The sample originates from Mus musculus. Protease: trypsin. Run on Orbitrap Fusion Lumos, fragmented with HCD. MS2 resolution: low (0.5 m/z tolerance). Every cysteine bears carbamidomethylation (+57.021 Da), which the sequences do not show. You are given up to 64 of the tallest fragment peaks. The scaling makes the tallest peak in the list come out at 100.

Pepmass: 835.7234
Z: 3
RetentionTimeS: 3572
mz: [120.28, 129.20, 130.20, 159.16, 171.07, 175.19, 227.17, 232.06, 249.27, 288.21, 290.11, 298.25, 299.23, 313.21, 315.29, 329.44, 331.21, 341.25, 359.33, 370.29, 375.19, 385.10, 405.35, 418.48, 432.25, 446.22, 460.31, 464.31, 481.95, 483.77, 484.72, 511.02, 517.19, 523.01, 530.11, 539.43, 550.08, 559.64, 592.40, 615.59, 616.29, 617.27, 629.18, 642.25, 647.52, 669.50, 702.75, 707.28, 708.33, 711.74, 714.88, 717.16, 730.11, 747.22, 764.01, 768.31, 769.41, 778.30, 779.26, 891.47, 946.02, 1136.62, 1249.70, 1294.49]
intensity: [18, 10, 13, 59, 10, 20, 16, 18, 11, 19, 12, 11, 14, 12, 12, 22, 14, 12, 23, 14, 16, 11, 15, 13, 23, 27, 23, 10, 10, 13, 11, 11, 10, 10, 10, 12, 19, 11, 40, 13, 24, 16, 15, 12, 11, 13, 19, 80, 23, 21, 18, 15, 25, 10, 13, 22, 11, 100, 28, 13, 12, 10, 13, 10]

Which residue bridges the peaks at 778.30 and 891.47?
A gap of 113.17 fits leucine or isoleucine (L/I), residue mass 113.08.

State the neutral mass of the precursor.
2504.148 Da, found by subtracting 1.00728 from the m/z and multiplying the difference by 3.

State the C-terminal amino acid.
R (arginine).

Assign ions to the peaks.
y1 175.19; y2 288.21; y3 375.19; y4 432.25; y5 592.40; y6 707.28; y7 778.30; y8 891.47; y8^2 446.22; y9^2 539.43; y11 1249.70; b7 768.31; b14^2 714.88; W immonium 159.16; y6+i 708.33; b7+i 769.41; y7+i 779.26

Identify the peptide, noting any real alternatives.
KLSPENVAGACEDGWLADCGSLR
Confidence: 99%

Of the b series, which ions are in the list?
b7 and b14.

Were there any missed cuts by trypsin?
The enzyme failed to cut after K1, giving a count of 1.

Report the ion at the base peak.
m/z 778.30 is y7: the last 7 residues (ADCGSLR), charge 1+.